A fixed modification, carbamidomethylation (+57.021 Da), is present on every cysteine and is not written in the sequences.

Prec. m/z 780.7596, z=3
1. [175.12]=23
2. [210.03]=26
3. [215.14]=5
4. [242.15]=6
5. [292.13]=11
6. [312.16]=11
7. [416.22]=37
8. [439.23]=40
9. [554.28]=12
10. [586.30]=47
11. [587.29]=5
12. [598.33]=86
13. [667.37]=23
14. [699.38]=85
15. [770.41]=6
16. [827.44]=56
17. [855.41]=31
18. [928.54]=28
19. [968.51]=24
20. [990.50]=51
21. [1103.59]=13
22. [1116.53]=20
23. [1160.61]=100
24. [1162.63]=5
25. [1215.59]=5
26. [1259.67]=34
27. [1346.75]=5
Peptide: AADADVQALLLVGLYQLFYTR
Posterior probability: 99%
Mods: none
Elemental formula: C109H170N26O31
Explained intensity: 62%
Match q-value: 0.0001
Organism: Pseudomonas putida
Neutral mass: 2339.257 Da
Stretches of unproven order: A1-L9, Y19-T20
What each peak is:
1160.61 → y9
699.38 → y5
827.44 → y6
990.50 → y7
586.30 → y4
439.23 → y3
1259.67 → y10
855.41 → b9
175.12 → y1
1103.59 → y8
292.13 → int. YQ
242.15 → int. QL

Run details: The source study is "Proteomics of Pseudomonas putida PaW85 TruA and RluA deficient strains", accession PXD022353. The sample originates from Pseudomonas putida KT2440. Sample details: strain: PaW85 (KT2440 isogenic); material: whole cells; genotype: wild type; medium: M9 glucose + casamino acids; time: mid-log phase. Proteolysis was carried out with trypsin. Acquisition was done on LTQ Orbitrap XL.